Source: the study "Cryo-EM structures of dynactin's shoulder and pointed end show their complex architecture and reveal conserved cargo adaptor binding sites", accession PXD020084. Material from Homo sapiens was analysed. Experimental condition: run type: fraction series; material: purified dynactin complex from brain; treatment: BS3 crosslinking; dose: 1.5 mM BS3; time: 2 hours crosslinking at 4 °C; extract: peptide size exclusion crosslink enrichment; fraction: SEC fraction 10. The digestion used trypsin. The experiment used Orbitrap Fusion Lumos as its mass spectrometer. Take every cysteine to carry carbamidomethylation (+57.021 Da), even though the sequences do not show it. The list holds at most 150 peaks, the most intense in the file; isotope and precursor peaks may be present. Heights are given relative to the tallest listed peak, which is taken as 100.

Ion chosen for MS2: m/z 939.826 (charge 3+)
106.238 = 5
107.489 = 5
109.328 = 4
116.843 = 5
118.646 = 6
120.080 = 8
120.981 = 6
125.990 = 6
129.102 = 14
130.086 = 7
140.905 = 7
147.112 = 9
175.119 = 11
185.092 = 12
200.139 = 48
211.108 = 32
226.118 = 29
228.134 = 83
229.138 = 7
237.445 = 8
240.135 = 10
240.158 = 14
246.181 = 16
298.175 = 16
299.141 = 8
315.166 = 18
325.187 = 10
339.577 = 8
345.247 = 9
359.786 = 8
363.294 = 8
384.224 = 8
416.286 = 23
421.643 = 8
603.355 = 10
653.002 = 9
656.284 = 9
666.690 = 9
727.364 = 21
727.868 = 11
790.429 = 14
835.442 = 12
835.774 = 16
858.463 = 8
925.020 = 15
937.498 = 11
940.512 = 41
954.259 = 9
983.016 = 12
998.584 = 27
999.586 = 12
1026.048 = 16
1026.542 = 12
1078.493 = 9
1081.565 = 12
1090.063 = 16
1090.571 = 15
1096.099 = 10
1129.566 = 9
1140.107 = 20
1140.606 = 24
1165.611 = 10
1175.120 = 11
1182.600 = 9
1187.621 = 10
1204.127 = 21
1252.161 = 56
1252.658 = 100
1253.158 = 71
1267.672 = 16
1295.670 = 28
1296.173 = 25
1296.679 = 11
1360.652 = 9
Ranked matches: {"NLSPGAVESDVRGITGVDLFGTTDAVVK": "probable"}
Modifications: none; Molecular formula: C122H201N33O43; Monoisotopic mass: 2816.4556 Da; Bonds covered: 11 of 27; Source protein: Coatomer subunit alpha (COPA, P53621); Residues: 171-198; Organism: Homo sapiens; Precursor neutral mass: 2816.456 Da
Assigned peaks: 120.080 [F immonium] | 129.102 [y1-H2O] | 130.086 [y1-NH3] | 147.112 [y1] | 185.092 [int. SP] | 200.139 [a2] | 211.108 [b2-NH3] | 226.118 [int. PGA] | 228.134 [b2] | 229.138 [b2 13C] | 246.181 [y2] | 298.175 [int. LSP] | 315.166 [b3] | 325.187 [int. PGAV] | 345.247 [y3] | 416.286 [y4] | 790.429 [y8] | 937.498 [y9] | 1090.063 [y21++] | 1090.571 [y21++ 13C] | 1165.611 [y11] | 1175.120 [y23++] | 1252.161 [y25++] | 1252.658 [y25++ 13C] | 1253.158 [y25++ 13C2] | 1295.670 [y26++] | 1296.173 [y26++ 13C] | 1296.679 [y26++ 13C2]